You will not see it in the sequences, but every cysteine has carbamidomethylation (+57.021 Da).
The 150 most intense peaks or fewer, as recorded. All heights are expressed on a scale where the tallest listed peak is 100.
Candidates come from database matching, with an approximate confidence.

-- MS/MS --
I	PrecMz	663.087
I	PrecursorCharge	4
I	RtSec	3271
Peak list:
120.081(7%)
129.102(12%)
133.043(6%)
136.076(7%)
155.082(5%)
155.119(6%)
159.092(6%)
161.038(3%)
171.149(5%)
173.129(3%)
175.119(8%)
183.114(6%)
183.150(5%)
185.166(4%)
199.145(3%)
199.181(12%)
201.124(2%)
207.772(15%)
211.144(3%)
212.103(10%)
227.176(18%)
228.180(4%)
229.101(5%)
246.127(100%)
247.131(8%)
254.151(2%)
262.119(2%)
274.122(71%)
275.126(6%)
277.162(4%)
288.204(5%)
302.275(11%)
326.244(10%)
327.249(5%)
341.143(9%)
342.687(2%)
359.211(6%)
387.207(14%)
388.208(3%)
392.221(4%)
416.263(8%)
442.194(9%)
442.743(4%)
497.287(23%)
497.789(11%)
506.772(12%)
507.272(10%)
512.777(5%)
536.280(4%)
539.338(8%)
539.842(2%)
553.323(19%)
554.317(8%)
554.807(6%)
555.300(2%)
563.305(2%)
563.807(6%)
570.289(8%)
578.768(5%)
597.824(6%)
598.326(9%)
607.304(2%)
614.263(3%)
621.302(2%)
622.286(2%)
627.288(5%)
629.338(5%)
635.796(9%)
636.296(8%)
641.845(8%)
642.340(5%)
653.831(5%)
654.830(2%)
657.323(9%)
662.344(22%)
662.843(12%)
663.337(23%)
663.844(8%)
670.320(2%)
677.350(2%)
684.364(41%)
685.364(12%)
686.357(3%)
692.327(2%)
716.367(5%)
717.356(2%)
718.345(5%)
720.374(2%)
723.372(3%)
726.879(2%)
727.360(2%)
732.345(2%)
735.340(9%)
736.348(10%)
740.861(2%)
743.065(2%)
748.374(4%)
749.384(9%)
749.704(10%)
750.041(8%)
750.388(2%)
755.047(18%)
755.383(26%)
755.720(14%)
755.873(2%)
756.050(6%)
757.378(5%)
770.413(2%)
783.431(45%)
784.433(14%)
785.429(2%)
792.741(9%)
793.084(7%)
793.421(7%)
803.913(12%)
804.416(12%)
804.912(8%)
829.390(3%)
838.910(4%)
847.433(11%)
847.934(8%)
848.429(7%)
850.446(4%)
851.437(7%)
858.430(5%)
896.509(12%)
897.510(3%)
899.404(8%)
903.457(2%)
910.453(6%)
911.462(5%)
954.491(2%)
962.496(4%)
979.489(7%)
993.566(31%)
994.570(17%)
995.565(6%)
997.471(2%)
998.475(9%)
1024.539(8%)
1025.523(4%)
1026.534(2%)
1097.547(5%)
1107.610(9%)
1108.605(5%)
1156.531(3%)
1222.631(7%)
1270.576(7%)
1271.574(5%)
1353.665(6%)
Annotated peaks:
  175.119 y1
  288.204 y2
  416.263 y3
  553.323 y4
  277.162 y4++
  684.364 y5
  342.687 y5++
  783.431 y6
  392.221 y6++
  896.509 y7
  993.566 y8
  497.287 y8++
  1107.610 y9
  554.317 y9++
  1222.631 y10
  1353.665 y11
  677.350 y11++
  726.879 y12++
  803.913 y14++
  536.280 y14+++
  847.433 y15++
  755.047 y20+++
  792.741 y21+++
  274.122 b2
  387.207 b3
  838.910 y15-NH3++
  1025.523 b9-H2O
  133.043 a1
  246.127 a2
  359.211 a3
  155.082 int PG
  183.150 int IP-CO
  199.181 int II-CO
  211.144 int IP
  212.103 int PN
  227.176 int II
  254.151 int PGV
  341.143 int PNE
  442.194 int PNET
  570.289 int PNETK
  614.263 int PGVMDN
  657.323 int PNETKS
  228.180 int II isotope
  247.131 a2 isotope
  275.126 b2 isotope
  388.208 b3 isotope
  497.789 y8++ isotope
  685.364 y5 isotope
  755.383 y20+++ isotope
  755.720 y20+++ 2nd isotope
  756.050 y20+++ 3rd isotope
  784.433 y6 isotope
  785.429 y6 2nd isotope
  804.416 y14++ isotope
  804.912 y14++ 2nd isotope
  847.934 y15++ isotope
  848.429 y15++ 2nd isotope
  897.510 y7 isotope
  994.570 y8 isotope
  1026.534 b9-H2O isotope
  1108.605 y9 isotope
Best match: CIIPNETKSPGVMDNPLVMHQLR
Match probability: 0.99
PTMs: only the fixed ones
Theoretical neutral mass: 2648.3237 Da
Explained intensity: 60%
Backbone bonds with an ion: 16 of 22
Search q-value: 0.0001
Species: Homo sapiens
Residues whose order the peaks leave open: C1-I2, P4-K8, P10-G11

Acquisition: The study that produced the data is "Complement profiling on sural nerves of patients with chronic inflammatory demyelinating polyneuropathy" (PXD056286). The material is from Homo sapiens. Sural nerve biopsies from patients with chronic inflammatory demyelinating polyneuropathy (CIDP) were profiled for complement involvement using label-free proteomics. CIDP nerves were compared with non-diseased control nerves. Sample details: material: sural nerve. Peptides were produced with trypsin as the protease. The mass spectrometer used was Q Exactive HF, with HCD as the fragmentation method.